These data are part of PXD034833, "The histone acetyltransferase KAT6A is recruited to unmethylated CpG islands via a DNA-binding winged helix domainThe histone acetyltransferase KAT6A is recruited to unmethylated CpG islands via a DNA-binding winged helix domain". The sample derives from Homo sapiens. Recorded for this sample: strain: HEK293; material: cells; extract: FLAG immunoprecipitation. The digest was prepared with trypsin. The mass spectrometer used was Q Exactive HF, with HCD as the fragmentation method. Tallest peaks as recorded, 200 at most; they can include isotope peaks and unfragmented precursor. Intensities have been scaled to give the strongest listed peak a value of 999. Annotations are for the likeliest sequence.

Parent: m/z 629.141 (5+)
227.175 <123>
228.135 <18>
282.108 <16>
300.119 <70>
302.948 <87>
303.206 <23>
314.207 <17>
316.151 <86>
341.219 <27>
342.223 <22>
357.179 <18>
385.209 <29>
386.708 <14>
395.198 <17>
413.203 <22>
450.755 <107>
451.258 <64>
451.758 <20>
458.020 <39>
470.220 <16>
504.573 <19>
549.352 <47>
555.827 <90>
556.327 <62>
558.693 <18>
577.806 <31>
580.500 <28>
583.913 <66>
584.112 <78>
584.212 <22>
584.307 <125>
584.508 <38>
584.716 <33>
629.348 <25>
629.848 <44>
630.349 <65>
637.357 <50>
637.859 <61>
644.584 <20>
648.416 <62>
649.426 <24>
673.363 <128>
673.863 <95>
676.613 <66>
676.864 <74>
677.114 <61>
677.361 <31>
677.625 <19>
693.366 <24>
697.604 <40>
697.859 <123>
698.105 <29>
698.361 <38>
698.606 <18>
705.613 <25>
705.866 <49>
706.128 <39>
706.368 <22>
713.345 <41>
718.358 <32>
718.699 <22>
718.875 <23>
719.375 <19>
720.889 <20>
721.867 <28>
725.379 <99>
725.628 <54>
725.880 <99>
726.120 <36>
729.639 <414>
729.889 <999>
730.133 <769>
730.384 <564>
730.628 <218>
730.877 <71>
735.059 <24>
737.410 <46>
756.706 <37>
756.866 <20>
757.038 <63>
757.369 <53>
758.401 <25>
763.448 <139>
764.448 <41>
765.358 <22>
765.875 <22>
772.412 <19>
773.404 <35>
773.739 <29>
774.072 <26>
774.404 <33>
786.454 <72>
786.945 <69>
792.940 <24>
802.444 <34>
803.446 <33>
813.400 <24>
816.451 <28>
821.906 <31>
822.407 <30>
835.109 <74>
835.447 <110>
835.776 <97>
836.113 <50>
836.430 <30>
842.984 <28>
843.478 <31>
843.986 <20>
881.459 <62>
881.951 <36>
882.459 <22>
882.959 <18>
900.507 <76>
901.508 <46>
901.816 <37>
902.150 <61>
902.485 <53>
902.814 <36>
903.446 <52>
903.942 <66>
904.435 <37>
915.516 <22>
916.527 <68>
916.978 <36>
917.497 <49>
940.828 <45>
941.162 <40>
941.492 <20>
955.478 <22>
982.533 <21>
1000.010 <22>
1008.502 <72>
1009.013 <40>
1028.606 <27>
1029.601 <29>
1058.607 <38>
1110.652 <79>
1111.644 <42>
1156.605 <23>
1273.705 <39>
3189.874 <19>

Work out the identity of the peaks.
y4 at 549.352 | y5 at 648.416 | y6 at 763.448 | y7 at 900.507 | y7 2+ at 450.755 | y9 at 1110.652 | y9 2+ at 555.827 | y10 at 1273.705 | y10 2+ at 637.357 | y12 2+ at 737.410 | y14 2+ at 881.459 | y15 2+ at 916.978 | y18 3+ at 735.059 | y19 3+ at 773.404 | y21 3+ at 835.109 | y23 3+ at 901.816 | b2 at 227.175 | y13-NH3 2+ at 792.940 | y7 2+ isotope at 451.258 | y7 2+ 2nd isotope at 451.758 | y9 2+ isotope at 556.327 | y10 2+ isotope at 637.859 | y6 isotope at 764.448 | y19 3+ isotope at 773.739 | y19 3+ 2nd isotope at 774.072 | y19 3+ 3rd isotope at 774.404 | y21 3+ isotope at 835.447 | y21 3+ 2nd isotope at 835.776 | y21 3+ 3rd isotope at 836.113 | y7 isotope at 901.508 | y23 3+ isotope at 902.150 | y23 3+ 2nd isotope at 902.485 | y23 3+ 3rd isotope at 902.814

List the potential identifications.
LIPDSIGKDIEKAC(+57.02)QSIYPLHDVFVRK
Confidence: 0.99
Not ruled out: none